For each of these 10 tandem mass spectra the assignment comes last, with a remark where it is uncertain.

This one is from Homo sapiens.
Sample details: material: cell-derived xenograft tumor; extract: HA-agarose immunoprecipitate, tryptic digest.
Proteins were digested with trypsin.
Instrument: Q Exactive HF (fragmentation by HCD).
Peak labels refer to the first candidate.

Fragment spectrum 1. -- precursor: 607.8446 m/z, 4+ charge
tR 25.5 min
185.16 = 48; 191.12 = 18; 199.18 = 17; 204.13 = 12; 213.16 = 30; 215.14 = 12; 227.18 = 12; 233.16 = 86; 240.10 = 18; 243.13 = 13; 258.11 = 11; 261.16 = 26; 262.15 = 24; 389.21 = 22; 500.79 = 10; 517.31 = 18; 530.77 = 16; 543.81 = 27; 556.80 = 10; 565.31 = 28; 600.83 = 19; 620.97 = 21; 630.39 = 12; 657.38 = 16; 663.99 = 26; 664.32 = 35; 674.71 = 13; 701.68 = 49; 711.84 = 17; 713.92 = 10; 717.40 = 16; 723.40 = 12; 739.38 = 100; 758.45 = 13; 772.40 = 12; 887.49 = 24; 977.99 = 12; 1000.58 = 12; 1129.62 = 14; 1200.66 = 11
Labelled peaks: 204.13 is y2; 233.16 is a2; 261.16 is b2; 389.21 is y4; 500.79 is y9++; 517.31 is y5; 556.80 is y10-NH3++; 565.31 is y10++; 600.83 is y11++; 630.39 is y6; 657.38 is y12++; 713.92 is y13++; 758.45 is y7; 887.49 is y8; 1000.58 is y9; 1129.62 is y10; 1200.66 is y11
Candidate sequences:
1. FLEQQNKILLAELEQLKGQGK with an M+1 precursor, 75%
2. FLEQQN(deam)KILLAELEQLKGQGK, 5%
Deamidation and a 13C precursor both add about 1 Da.
Observed mass: 2427.349 Da (M+1 peak)

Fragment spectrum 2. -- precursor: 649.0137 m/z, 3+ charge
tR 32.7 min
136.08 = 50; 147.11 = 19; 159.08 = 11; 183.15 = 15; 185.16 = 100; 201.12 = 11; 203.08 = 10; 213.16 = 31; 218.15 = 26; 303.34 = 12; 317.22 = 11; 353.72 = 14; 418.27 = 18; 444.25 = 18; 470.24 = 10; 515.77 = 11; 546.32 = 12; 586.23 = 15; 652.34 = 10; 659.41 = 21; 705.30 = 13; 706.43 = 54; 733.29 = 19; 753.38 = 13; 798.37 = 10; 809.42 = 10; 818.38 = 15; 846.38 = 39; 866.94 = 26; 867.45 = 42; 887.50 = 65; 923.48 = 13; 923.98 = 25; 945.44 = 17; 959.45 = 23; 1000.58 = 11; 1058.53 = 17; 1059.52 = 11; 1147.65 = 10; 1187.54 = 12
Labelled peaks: 147.11 is y1; 185.16 is a2; 201.12 is y2-NH3; 213.16 is b2; 218.15 is y2; 317.22 is y3; 418.27 is y4; 444.25 is y8++; 470.24 is internal-PMLQ; 546.32 is y5; 586.23 is internal-DFEH(cam); 659.41 is y6; 798.37 is b6; 809.42 is y13++; 866.94 is y14++; 867.45 is y14++ M+1; 887.50 is y8; 923.48 is y15++; 923.98 is y15++ M+1; 945.44 is b7; 1000.58 is y9; 1058.53 is b8; 1147.65 is y10
Candidate sequences:
1. VLDFEH(cam)FLPMLQTVAK, 45%
2. VLDFE(cam)HFLPMLQTVAK, 25%
Same sequence; the site is what is uncertain.
Observed mass: 1944.019 Da

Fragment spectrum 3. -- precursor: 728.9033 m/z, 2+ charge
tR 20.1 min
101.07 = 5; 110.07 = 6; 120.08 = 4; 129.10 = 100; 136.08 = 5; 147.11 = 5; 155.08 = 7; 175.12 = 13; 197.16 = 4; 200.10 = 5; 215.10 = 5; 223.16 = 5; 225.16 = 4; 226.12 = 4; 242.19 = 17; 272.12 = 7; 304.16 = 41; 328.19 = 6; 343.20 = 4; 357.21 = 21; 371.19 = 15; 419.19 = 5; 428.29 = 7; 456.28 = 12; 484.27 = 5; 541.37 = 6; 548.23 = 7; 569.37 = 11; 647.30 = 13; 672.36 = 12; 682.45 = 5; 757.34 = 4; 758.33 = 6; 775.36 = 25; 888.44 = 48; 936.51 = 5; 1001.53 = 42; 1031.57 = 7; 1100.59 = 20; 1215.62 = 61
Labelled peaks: -
Candidate sequences: no confident match
Observed mass: 1455.792 Da

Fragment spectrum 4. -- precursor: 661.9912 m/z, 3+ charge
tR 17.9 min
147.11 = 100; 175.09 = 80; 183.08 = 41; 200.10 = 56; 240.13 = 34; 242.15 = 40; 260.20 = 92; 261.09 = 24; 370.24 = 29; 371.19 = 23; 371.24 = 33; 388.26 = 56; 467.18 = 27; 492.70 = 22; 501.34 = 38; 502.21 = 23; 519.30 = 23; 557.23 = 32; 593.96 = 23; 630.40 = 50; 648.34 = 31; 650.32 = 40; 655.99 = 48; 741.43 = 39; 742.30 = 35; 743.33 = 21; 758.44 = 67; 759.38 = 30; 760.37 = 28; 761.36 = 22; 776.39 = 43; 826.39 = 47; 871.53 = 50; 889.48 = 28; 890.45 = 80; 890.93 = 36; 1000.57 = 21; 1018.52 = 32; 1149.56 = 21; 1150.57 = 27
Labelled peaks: 147.11 is y1; 183.08 is b2-NH3; 200.10 is b2; 242.15 is internal-IQ; 260.20 is y2; 261.09 is internal-ME; 370.24 is y3-H2O; 388.26 is y3; 467.18 is b4; 492.70 is b8++; 501.34 is y4; 557.23 is b9++; 655.99 is parent-H2O+++; 758.44 is y6; 871.53 is y7; 1000.57 is y8
Candidate sequences:
1. AQKDEEKMEIQEIQLK with an aluminium ion in place of three protons (+23.958 Da) (unlocalised), 90%
Observed mass: 1982.952 Da

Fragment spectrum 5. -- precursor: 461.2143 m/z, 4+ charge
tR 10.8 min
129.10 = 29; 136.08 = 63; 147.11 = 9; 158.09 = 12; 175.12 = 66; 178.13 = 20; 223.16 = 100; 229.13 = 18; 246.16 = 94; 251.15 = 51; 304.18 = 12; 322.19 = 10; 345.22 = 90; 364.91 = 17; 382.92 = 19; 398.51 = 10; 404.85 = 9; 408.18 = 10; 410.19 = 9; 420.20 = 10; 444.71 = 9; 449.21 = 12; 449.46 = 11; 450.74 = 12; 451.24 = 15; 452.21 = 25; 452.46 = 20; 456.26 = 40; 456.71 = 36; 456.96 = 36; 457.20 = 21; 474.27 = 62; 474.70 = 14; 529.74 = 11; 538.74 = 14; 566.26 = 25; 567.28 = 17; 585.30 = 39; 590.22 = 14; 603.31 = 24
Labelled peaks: 136.08 is imm(Y); 158.09 is y1-NH3; 175.12 is y1; 223.16 is a2; 229.13 is y2-NH3; 246.16 is y2; 251.15 is b2; 304.18 is b3-H2O; 322.19 is b3; 345.22 is y3; 456.26 is y4-H2O; 456.71 is parent-H2O++++; 456.96 is parent-NH3++++; 474.27 is y4; 474.70 is b8++; 529.74 is b9-H2O++; 538.74 is b9++; 566.26 is b5; 585.30 is y5-H2O; 603.31 is y5
Candidate sequences:
1. HIAEDSDRKYEEVAR plus an aluminium ion in place of three protons (+23.958 Da), site not determined, 90%
Observed mass: 1840.828 Da

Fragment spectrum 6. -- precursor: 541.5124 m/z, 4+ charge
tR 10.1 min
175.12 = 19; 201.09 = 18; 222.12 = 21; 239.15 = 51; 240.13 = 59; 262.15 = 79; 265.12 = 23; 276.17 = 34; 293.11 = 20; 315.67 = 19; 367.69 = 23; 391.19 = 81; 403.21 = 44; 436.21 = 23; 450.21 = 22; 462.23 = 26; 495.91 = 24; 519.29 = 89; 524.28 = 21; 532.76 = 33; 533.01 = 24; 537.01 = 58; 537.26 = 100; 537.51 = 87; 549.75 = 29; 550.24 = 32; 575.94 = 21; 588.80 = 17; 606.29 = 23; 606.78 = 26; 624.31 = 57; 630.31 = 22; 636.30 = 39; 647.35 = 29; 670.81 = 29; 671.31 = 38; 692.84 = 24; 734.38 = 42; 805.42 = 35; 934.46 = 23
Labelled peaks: 175.12 is y1; 201.09 is internal-AE; 239.15 is b2-H2O; 240.13 is b2-NH3; 262.15 is y2; 315.67 is y5-NH3++; 367.69 is y6++; 391.19 is y3; 403.21 is y7++; 462.23 is y12+++; 495.91 is y13+++; 519.29 is y4; 524.28 is y9++; 588.80 is y10++; 624.31 is y11++; 647.35 is y5; 692.84 is y12++; 734.38 is y6; 805.42 is y7; 934.46 is y8
Candidate sequences:
1. QKC(cam)EETHAELEASQKESR with an M+3 precursor, 90%
Explained intensity: 53%
Bond coverage: 13 of 17
Observed mass: 2162.020 Da (M+3 peak)

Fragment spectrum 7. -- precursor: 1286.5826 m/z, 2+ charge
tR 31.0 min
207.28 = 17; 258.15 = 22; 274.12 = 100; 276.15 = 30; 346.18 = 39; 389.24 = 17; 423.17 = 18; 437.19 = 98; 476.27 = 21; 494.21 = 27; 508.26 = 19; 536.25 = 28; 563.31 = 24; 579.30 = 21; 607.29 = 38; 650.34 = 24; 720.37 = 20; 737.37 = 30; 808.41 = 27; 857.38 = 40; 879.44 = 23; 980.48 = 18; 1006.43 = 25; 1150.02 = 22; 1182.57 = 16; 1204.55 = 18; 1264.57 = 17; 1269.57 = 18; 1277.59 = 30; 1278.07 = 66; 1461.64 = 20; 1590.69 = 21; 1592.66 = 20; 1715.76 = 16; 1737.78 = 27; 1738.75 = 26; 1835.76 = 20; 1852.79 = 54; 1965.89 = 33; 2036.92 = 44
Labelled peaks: 258.15 is y2-H2O; 274.12 is b2; 276.15 is y2; 389.24 is y3; 423.17 is internal-C(cam)YV; 437.19 is b3; 476.27 is y4; 494.21 is internal-C(cam)YVA; 508.26 is a4; 536.25 is b4; 563.31 is y5; 579.30 is a5; 607.29 is b5; 650.34 is y6; 720.37 is b6; 737.37 is y7; 808.41 is y8; 857.38 is b7; 879.44 is y9; 980.48 is y10; 1150.02 is y21++; 1182.57 is y12; 1277.59 is parent-H2O++; 1278.07 is parent-NH3++; 1592.66 is b13; 1715.76 is y16; 1852.79 is y17; 1965.89 is y18; 2036.92 is y19
Candidate sequences:
1. LC(cam)YVALDFEQEMATAASSSSLEK with a sodium ion in place of a proton (+21.982 Da) (unlocalised), 90%
Observed mass: 2571.151 Da

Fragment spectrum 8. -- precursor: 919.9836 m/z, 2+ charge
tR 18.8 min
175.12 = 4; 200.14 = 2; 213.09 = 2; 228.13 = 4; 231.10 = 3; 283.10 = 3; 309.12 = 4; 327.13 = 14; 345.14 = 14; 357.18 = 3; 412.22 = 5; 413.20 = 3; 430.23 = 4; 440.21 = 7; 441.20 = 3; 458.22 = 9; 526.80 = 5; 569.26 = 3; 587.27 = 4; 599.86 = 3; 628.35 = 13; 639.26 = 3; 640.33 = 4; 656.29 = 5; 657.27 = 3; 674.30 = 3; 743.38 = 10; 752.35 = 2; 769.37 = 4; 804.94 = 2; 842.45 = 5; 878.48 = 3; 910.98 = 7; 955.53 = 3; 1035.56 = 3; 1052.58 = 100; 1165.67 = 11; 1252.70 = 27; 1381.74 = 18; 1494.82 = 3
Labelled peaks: -
Candidate sequences: unassigned
Observed mass: 1837.953 Da

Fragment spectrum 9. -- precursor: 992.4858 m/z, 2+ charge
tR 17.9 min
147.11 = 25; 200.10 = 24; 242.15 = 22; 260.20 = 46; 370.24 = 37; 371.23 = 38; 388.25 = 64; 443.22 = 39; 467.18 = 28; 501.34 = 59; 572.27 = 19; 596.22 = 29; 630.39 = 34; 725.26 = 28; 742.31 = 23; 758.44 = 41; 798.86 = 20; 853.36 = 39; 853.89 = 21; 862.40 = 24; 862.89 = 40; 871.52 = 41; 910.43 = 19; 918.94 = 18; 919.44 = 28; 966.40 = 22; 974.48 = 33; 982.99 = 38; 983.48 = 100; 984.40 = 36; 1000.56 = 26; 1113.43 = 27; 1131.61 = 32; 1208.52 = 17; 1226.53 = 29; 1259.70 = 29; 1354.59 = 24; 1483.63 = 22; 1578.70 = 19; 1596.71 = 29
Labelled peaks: 147.11 is y1; 200.10 is b2; 242.15 is internal-IQ; 260.20 is y2; 370.24 is y3-H2O; 371.23 is y3-NH3; 388.25 is y3; 443.22 is b4; 501.34 is y4; 596.22 is b5; 630.39 is y5; 725.26 is b6; 742.31 is b12++; 758.44 is y6; 798.86 is b13++; 853.36 is b7; 853.89 is b14-H2O++; 862.89 is b14++; 871.52 is y7; 910.43 is b15-H2O++; 919.44 is b15++; 983.48 is parent-H2O++; 984.40 is b8; 1000.56 is y8; 1131.61 is y9; 1208.52 is b10-H2O; 1226.53 is b10; 1259.70 is y10; 1354.59 is b11; 1483.63 is b12; 1578.70 is b13-H2O; 1596.71 is b13
Candidate sequences:
1. AQKDEEKMEIQEIQLK, carrying an aluminium ion in place of three protons (+23.958 Da) at an undetermined site, 90%
Observed mass: 1982.957 Da

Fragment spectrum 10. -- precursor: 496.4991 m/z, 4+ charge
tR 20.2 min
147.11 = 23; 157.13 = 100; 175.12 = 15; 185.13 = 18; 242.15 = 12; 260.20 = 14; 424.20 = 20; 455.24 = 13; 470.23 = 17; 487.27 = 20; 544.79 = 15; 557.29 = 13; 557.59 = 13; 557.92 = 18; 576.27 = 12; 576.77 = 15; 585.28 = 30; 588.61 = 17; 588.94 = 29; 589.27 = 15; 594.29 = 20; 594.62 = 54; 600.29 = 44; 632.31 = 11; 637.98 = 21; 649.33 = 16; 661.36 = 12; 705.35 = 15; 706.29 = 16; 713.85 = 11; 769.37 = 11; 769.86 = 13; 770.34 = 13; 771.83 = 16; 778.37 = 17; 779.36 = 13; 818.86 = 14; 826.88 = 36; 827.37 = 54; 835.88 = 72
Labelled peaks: 147.11 is y1; 157.13 is a2; 185.13 is b2; 242.15 is internal-LQ; 260.20 is y2; 455.24 is y7++; 557.29 is b5; 557.59 is y13+++; 557.92 is y13+++ M+1; 576.27 is y9-H2O++; 576.77 is y9-NH3++; 585.28 is y9++; 600.29 is y14+++; 637.98 is y15+++; 649.33 is y10++; 713.85 is y11++; 769.37 is y12-H2O++; 769.86 is y12-NH3++; 778.37 is y12++; 779.36 is y6-NH3; 826.88 is y13-H2O++; 827.37 is y13-NH3++; 835.88 is y13++
Candidate sequences:
1. ALKDEEKMELQEIQLK + a calcium ion in place of two protons (+37.947 Da) (site open), 90%
Observed mass: 1981.967 Da